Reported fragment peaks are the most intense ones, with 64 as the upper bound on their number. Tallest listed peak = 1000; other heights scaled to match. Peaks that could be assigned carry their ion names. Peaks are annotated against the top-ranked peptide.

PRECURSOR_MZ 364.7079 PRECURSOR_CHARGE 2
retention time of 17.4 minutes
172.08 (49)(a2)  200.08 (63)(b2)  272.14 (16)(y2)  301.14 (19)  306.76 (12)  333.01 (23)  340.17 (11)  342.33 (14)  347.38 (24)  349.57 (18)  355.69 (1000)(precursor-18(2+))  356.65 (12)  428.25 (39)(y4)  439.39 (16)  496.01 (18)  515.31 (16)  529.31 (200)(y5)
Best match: (+57.02)-AATGVPR
Confidence: 0.60

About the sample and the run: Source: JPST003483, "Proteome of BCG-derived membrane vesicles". The sample derives from Mycobacterium tuberculosis variant bovis BCG. Sample conditions: strain: BCG; material: membrane vesicles; extract: SDS-PAGE in-gel tryptic digest. Enzyme used for proteolysis: trypsin. The spectra were recorded on LTQ Orbitrap Velos Pro. Expect fragment mass errors of up to 0.5 m/z.